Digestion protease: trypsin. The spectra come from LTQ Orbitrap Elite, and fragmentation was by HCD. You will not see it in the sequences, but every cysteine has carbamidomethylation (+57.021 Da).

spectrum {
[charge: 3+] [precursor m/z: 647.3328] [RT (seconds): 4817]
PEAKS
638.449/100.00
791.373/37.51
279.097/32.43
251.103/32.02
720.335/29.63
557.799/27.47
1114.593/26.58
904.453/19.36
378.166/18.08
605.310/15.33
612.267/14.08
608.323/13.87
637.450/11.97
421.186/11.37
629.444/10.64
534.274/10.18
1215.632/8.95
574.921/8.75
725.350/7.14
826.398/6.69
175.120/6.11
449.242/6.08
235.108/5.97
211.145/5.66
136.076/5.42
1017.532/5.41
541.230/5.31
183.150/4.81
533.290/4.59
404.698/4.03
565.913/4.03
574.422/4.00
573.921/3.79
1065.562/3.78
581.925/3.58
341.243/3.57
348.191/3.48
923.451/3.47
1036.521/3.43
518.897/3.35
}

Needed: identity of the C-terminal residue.
Residue: arginine (R).

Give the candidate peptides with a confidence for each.
- DYVYAITPLLADALMDR (0.99)

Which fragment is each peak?
791.37: y7 | 279.10: b2 | 251.10: a2 | 720.34: y6 | 557.80: y10++ | 1114.59: y10 | 904.45: y8 | 378.17: b3 | 605.31: y5 | 612.27: b5 | 608.32: y11++ | 421.19: y3 | 534.27: y4 | 1215.63: y11 | 725.35: b6 | 826.40: b7 | 175.12: y1 | 449.24: YAIT internal | 235.11: YA internal | 211.15: PL internal | 136.08: Imm-Y | 1017.53: y9 | 541.23: b4 | 183.15: PL-CO internal | 348.19: YAI internal | 923.45: b8

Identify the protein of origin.
U2 snRNP component prp10 (prp10, Q10178), residues 1065 to 1081.

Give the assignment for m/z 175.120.
That peak, m/z 175.120, is y1: the last residue (R), charge 1+.

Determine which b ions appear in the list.
b2, b3, b4, b5, b6, b7 and b8.

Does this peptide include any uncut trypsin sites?
No missed sites.